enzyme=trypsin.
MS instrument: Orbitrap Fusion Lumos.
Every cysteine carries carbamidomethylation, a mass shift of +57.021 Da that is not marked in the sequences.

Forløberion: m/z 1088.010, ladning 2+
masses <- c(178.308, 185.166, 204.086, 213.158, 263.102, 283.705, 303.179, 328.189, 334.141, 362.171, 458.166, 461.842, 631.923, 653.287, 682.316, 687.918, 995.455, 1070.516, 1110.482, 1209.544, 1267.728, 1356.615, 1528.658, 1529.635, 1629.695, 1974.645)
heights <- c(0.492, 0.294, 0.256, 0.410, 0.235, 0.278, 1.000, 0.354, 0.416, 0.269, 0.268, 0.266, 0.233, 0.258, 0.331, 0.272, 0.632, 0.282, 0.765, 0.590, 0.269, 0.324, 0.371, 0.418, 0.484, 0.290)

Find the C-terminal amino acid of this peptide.
Arginine, i.e. R.

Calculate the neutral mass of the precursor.
Neutral mass = 2 × (m/z − 1.00728) = 2174.005 Da.

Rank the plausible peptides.
1) LVDFATGDFVDGNAATYDQR | 99%

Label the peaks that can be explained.
185.166: a2
213.158: b2
263.102: internal DF
303.179: y2
328.189: b3
334.141: internal DFA
362.171: internal VDF
682.316: y5
995.455: y9
1110.482: y10
1209.544: y11
1356.615: y12
1528.658: y14
1629.695: y15

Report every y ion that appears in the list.
y2, y5, y9, y10, y11, y12, y14 and y15.